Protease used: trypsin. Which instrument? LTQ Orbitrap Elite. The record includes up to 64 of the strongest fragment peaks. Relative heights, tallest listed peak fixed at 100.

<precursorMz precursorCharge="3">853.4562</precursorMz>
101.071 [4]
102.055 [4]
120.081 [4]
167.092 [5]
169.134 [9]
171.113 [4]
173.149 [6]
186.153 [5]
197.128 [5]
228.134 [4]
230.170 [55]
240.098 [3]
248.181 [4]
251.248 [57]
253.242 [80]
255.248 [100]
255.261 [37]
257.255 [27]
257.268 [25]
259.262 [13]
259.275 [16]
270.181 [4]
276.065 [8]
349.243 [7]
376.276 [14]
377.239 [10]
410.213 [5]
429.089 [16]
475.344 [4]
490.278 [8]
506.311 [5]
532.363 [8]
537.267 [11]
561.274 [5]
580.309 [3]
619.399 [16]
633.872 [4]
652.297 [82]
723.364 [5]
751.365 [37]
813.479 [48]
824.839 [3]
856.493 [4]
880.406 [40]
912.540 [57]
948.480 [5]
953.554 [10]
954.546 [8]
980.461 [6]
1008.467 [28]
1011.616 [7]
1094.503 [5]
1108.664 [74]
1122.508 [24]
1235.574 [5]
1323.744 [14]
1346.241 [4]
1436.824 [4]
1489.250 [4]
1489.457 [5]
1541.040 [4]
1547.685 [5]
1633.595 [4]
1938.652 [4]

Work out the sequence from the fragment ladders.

The precursor at m/z 853.4562 with charge 3+ has a neutral mass of 2557.347 Da.

With water plus a proton (19.018) as the starting point, the y ladder from the C-terminus reads:
y1 376.276: +357.258 = K(+229.16)
y2 475.344: +99.068 = V
y3 532.363: +57.019 = G
y4 619.399: +87.036 = S
y5 813.479: +194.080 = H(+57.02)
y6 912.540: +99.061 = V
y7 1011.616: +99.076 = V
y8 1108.664: +97.048 = P
Intact peptide (MH+) less the final y ion: 1449.69 = an unread stretch

b ladder, starting at 1.007 for a proton, read from the N-terminus:
b1 377.239: +376.232 = F with the terminal +229.16
b2 537.267: +160.028 = C(+57.02)
b3 652.297: +115.030 = D
b4 751.365: +99.068 = V
b5 880.406: +129.041 = E
b6 1008.467: +128.061 = Q
b7 1122.508: +114.041 = N

b 1122.508 plus y 1108.664 differs from the neutral mass plus two protons by 328.19 = an unread stretch

That gives [TMT6plex]-FC[Carbamidomethyl]DVEQN(328.19 Da)PVVH[Carbamidomethyl]SGVK[TMT6plex]; these steps do not settle the rest.

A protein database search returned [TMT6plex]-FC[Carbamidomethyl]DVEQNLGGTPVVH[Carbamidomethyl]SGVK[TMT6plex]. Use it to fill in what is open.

LGGT weighs 328.175, for the gap of 328.19.
Total: 2557.336 Da calculated, 2557.347 Da from the precursor.

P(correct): 0.90
Peak assignments: {"y1": 376.28, "y2": 475.34, "y3": 532.36, "y4": 619.40, "y5": 813.48, "y6": 912.54, "y7": 1011.62, "y7++": 506.31, "y8": 1108.66, "y10++": 633.87, "b1": 377.24, "b2": 537.27, "b3": 652.30, "b4": 751.37, "b5": 880.41, "b6": 1008.47, "b7": 1122.51, "a1": 349.24, "internal PV-CO": 169.13, "internal LG": 171.11, "internal PV": 197.13, "internal NL": 228.13, "internal C[Carbamidomethyl]D": 276.07, "internal PVVH[Carbamidomethyl]": 490.28, "Q immonium": 101.07, "E immonium": 102.06, "F immonium": 120.08, "whole tag": 230.17}